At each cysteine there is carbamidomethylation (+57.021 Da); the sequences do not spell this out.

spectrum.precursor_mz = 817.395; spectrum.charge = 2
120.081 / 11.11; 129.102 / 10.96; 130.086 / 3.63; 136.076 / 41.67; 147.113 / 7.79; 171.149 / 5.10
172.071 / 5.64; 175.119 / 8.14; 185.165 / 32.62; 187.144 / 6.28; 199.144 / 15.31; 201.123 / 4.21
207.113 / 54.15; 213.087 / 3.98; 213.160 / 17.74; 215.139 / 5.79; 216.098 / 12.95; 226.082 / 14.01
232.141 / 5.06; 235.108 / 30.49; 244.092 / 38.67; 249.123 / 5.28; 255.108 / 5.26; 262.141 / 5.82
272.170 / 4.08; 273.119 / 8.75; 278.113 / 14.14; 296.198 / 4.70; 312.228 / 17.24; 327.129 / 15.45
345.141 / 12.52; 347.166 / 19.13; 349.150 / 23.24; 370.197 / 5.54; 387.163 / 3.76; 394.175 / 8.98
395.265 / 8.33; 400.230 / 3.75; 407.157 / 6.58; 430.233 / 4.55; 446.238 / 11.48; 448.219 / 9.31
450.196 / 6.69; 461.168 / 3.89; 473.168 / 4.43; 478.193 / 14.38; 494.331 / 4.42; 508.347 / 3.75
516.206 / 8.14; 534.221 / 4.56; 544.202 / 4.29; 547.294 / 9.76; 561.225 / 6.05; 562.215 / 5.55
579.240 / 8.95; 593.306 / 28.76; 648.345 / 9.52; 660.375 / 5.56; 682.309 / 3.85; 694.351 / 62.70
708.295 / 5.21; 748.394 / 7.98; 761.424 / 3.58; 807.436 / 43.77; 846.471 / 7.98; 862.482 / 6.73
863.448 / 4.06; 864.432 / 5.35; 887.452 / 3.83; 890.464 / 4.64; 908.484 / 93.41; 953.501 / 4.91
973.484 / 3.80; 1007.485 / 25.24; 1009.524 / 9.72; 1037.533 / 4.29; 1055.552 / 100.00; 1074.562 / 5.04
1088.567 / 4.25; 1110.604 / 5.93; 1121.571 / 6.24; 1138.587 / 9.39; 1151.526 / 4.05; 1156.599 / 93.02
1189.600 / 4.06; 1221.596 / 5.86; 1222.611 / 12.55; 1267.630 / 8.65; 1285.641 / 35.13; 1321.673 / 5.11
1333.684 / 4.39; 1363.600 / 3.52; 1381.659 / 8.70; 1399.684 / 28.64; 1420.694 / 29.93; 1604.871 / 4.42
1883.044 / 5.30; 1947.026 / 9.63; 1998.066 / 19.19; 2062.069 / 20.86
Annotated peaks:
| m/z | ion |
|---|---|
| 1055.552 | y9 |
| 908.484 | y8 |
| 1156.599 | y10 |
| 694.351 | y6 |
| 207.113 | a2 |
| 807.436 | y7 |
| 136.076 | imm(Y) |
| 244.092 | internal NE |
| 1285.641 | y11 |
| 235.108 | b2 |
| 593.306 | y5 |
| 1399.684 | y12 |
| 349.150 | b3 |
| 347.166 | y3 |
| 327.129 | internal NET-18 |
| 478.193 | b4 |
| 278.113 | internal YN |
| 226.082 | internal NE-18 |
| 216.098 | internal NE-28 |
| 345.141 | internal NET |
| 446.238 | y4 |
| 120.081 | imm(F) |
| 1138.587 | y10-18 |
| 579.240 | b5 |
| 1267.630 | y11-18 |
| 175.119 | y1 |
| 450.196 | a4 |
| 407.157 | internal YNE |
| 187.144 | internal TL-28 |
| 561.225 | b5-18 |
| 215.139 | internal TL |
| 562.215 | b5-17 |
| 249.123 | internal TF |
| 708.295 | b6-18 |
| 232.141 | y2 |
| 1037.533 | y9-18 |
| 461.168 | b4-17 |
Best match: AYNETFTLTFVS[+27.9949]GR
Match probability: 90%
Mods: formylation on S12
Formula: C74H108N18O24
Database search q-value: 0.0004
Observed mass: 1632.775 Da

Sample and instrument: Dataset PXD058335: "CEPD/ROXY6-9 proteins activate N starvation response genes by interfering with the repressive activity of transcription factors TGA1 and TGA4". Sample organism: Arabidopsis thaliana. Recorded for this sample: strain: Col-0; material: root; treatment: biotin 150 µM, 1 h; extract: streptavidin pull-down of biotinylated proteins. The digesting enzyme was trypsin. Instrument for these spectra: Q Exactive HF. Peaks come from MaxQuant's processed lists, in which most multiply charged fragments are given as 1+.